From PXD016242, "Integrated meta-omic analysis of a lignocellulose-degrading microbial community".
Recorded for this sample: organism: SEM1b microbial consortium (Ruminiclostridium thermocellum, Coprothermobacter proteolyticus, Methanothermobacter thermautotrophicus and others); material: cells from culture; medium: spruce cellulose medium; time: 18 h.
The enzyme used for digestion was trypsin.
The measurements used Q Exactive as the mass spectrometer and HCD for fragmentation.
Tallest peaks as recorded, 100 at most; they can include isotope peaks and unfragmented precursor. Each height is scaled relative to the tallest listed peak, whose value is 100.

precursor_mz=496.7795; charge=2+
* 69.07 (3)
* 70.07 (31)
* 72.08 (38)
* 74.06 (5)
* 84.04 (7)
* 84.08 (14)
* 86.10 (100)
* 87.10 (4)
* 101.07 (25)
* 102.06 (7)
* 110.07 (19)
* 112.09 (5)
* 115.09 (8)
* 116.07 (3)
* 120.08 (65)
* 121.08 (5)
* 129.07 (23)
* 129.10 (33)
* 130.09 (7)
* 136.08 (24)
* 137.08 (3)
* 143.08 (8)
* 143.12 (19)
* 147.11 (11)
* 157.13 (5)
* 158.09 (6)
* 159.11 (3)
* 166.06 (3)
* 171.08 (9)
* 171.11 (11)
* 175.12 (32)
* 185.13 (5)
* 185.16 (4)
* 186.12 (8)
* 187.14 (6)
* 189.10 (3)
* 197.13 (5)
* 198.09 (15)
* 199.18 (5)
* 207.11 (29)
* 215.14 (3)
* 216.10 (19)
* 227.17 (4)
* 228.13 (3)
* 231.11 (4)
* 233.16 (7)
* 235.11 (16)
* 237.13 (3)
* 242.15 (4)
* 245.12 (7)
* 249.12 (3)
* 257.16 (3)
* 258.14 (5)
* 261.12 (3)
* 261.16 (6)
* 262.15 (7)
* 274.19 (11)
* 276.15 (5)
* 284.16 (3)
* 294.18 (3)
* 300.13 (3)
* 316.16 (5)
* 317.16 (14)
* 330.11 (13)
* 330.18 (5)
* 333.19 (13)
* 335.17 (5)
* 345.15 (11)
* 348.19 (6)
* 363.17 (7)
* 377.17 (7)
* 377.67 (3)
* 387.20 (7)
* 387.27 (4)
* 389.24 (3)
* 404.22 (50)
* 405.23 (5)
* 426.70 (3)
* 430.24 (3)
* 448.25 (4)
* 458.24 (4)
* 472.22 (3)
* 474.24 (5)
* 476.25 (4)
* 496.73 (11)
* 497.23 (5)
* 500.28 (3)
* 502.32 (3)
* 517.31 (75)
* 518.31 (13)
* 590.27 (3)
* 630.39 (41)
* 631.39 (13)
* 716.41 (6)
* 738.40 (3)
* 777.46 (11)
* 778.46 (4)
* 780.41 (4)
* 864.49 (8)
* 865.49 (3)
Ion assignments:
m/z 86.10: immonium L/I
m/z 517.31: y5
m/z 120.08: immonium F
m/z 404.22: y4
m/z 630.39: y6
m/z 175.12: y1
m/z 207.11: internal-SF-CO
m/z 101.07: a2
m/z 129.07: b2
m/z 216.10: b3
m/z 235.11: internal-SF
m/z 198.09: b3-H2O
m/z 333.19: y3
m/z 518.31: y5 M+1
m/z 631.39: y6 M+1
m/z 345.15: b4-H2O
m/z 777.46: y7
m/z 864.49: y8
m/z 115.09: internal-AA-CO
m/z 143.08: internal-AA
m/z 245.12: y2-NH3
m/z 233.16: internal-FL-CO
m/z 387.20: y4-NH3
m/z 363.17: b4
m/z 262.15: y2
m/z 158.09: y1-NH3
m/z 348.19: internal-SFL
m/z 261.16: internal-FL
m/z 121.08: immonium F M+1
m/z 199.18: internal-LI-CO
m/z 335.17: a4
m/z 316.16: y3-NH3
m/z 112.09: immonium R-NH3
m/z 405.23: y4 M+1
m/z 330.18: internal-SFL-H2O
m/z 157.13: internal-IA-CO
m/z 185.13: internal-IA
m/z 458.24: b5-H2O
m/z 87.10: immonium L/I M+1
m/z 448.25: a5
m/z 227.17: internal-LI
m/z 778.46: y7 M+1
m/z 476.25: b5
m/z 500.28: y5-NH3
m/z 865.49: y8 M+1
Candidates, best first: {"GASFLIAASR": 0.99}
PTMs: none
Formula: C44H73N13O13
Theoretical neutral mass: 991.5451 Da
Error: -0.6 ppm
Intensity explained: 62%
Taxon: Coprothermobacter proteolyticus